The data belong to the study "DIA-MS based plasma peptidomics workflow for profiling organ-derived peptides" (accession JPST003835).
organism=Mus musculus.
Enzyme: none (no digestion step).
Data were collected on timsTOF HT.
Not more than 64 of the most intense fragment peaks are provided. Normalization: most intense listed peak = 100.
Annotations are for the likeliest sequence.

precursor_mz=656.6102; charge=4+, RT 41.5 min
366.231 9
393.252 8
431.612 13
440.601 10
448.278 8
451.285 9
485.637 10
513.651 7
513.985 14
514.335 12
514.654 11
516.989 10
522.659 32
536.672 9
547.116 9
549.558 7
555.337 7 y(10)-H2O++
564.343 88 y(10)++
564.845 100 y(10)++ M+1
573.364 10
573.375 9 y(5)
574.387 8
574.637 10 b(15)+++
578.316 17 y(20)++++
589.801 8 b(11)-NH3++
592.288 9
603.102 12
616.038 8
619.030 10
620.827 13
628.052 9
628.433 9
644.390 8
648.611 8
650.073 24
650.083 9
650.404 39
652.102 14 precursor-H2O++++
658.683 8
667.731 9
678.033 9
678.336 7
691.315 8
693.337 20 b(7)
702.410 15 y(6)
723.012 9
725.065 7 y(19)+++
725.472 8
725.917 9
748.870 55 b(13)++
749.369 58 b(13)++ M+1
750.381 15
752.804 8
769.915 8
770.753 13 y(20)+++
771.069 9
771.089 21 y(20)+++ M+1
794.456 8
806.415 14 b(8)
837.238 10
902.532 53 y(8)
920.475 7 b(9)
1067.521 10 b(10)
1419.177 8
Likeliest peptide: (+42.01)-TAVHAGNINFKWDPKSLEIRTLA (confidence 90%)
PTMs: acetylation on the N-terminus | Chemical formula: C119H187N33O34 | Precursor error: +7.6 ppm | Backbone bonds with an ion: 10 of 22 | Protein match: Catenin alpha-1 (Ctnna1, P26231)